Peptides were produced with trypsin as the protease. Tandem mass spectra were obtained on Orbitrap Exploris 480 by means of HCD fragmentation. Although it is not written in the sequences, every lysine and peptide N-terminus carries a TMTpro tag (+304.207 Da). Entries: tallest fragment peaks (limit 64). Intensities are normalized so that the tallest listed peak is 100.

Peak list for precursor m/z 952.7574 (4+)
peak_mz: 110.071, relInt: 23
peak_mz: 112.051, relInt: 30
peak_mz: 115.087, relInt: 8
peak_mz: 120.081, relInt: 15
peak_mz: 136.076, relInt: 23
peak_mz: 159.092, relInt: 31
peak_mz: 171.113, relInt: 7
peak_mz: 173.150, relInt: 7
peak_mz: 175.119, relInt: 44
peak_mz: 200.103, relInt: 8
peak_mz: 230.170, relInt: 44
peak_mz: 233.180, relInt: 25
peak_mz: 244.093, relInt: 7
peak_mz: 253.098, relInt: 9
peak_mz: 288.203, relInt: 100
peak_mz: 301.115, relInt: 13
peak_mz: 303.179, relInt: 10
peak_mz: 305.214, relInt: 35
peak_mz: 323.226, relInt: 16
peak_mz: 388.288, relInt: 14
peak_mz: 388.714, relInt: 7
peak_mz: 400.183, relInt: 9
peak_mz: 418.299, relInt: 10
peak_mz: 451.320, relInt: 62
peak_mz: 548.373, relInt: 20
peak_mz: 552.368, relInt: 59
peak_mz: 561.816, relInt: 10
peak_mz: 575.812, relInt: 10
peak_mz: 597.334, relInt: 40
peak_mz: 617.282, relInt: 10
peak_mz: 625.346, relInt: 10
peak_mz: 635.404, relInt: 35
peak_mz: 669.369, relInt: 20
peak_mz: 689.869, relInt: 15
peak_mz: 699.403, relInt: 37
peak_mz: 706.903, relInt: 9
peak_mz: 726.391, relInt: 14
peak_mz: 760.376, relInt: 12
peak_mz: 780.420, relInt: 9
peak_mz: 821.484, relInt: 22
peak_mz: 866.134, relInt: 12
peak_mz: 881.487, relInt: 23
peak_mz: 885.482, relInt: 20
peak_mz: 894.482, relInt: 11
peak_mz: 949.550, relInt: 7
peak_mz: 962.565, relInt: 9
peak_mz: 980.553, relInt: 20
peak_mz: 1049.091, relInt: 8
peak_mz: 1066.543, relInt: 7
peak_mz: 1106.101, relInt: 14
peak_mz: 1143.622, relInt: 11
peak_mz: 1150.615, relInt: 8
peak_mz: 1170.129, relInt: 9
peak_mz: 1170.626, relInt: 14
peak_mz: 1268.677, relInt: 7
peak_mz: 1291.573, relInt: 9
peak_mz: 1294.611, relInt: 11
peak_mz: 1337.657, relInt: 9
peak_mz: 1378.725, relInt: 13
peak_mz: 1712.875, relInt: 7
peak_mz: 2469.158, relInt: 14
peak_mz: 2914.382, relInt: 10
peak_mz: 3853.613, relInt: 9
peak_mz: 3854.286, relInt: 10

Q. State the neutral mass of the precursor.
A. Taking the proton mass 1.00728 off the m/z and then multiplying by 4 gives 3807.000 Da.

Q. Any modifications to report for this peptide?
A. Yes, report oxidation on M23.

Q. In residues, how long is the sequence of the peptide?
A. It has 25 residues.

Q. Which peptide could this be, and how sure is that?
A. GREEINFVEIKGDDQLSGAQQWM(+15.99)TK, 0.99

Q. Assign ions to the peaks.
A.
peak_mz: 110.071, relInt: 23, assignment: n/a
peak_mz: 112.051, relInt: 30, assignment: n/a
peak_mz: 115.087, relInt: 8, assignment: n/a
peak_mz: 120.081, relInt: 15, assignment: immonium F
peak_mz: 136.076, relInt: 23, assignment: n/a
peak_mz: 159.092, relInt: 31, assignment: immonium W
peak_mz: 171.113, relInt: 7, assignment: n/a
peak_mz: 173.150, relInt: 7, assignment: n/a
peak_mz: 175.119, relInt: 44, assignment: n/a
peak_mz: 200.103, relInt: 8, assignment: n/a
peak_mz: 230.170, relInt: 44, assignment: n/a
peak_mz: 233.180, relInt: 25, assignment: n/a
peak_mz: 244.093, relInt: 7, assignment: n/a
peak_mz: 253.098, relInt: 9, assignment: n/a
peak_mz: 288.203, relInt: 100, assignment: n/a
peak_mz: 301.115, relInt: 13, assignment: n/a
peak_mz: 303.179, relInt: 10, assignment: n/a
peak_mz: 305.214, relInt: 35, assignment: whole tag
peak_mz: 323.226, relInt: 16, assignment: n/a
peak_mz: 388.288, relInt: 14, assignment: n/a
peak_mz: 388.714, relInt: 7, assignment: b4^2
peak_mz: 400.183, relInt: 9, assignment: n/a
peak_mz: 418.299, relInt: 10, assignment: n/a
peak_mz: 451.320, relInt: 62, assignment: y1
peak_mz: 548.373, relInt: 20, assignment: n/a
peak_mz: 552.368, relInt: 59, assignment: y2
peak_mz: 561.816, relInt: 10, assignment: n/a
peak_mz: 575.812, relInt: 10, assignment: b7^2
peak_mz: 597.334, relInt: 40, assignment: n/a
peak_mz: 617.282, relInt: 10, assignment: n/a
peak_mz: 625.346, relInt: 10, assignment: b8^2
peak_mz: 635.404, relInt: 35, assignment: y3-CH4SO
peak_mz: 669.369, relInt: 20, assignment: n/a
peak_mz: 689.869, relInt: 15, assignment: b9^2
peak_mz: 699.403, relInt: 37, assignment: y3
peak_mz: 706.903, relInt: 9, assignment: n/a
peak_mz: 726.391, relInt: 14, assignment: y10-H2O^2
peak_mz: 760.376, relInt: 12, assignment: n/a
peak_mz: 780.420, relInt: 9, assignment: b15^3
peak_mz: 821.484, relInt: 22, assignment: y4-CH4SO
peak_mz: 866.134, relInt: 12, assignment: b18^3
peak_mz: 881.487, relInt: 23, assignment: n/a
peak_mz: 885.482, relInt: 20, assignment: y4
peak_mz: 894.482, relInt: 11, assignment: n/a
peak_mz: 949.550, relInt: 7, assignment: n/a
peak_mz: 962.565, relInt: 9, assignment: b11^2
peak_mz: 980.553, relInt: 20, assignment: n/a
peak_mz: 1049.091, relInt: 8, assignment: n/a
peak_mz: 1066.543, relInt: 7, assignment: n/a
peak_mz: 1106.101, relInt: 14, assignment: b14^2
peak_mz: 1143.622, relInt: 11, assignment: n/a
peak_mz: 1150.615, relInt: 8, assignment: b7
peak_mz: 1170.129, relInt: 9, assignment: b15^2
peak_mz: 1170.626, relInt: 14, assignment: b15^2 M+1
peak_mz: 1268.677, relInt: 7, assignment: n/a
peak_mz: 1291.573, relInt: 9, assignment: n/a
peak_mz: 1294.611, relInt: 11, assignment: n/a
peak_mz: 1337.657, relInt: 9, assignment: n/a
peak_mz: 1378.725, relInt: 13, assignment: b9
peak_mz: 1712.875, relInt: 7, assignment: y12
peak_mz: 2469.158, relInt: 14, assignment: n/a
peak_mz: 2914.382, relInt: 10, assignment: n/a
peak_mz: 3853.613, relInt: 9, assignment: n/a
peak_mz: 3854.286, relInt: 10, assignment: n/a

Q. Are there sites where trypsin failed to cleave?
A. 2 missed: after R2 and K11.

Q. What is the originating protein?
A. Proline-rich protein PRCC (PRCC, Q92733), residues 404 to 428.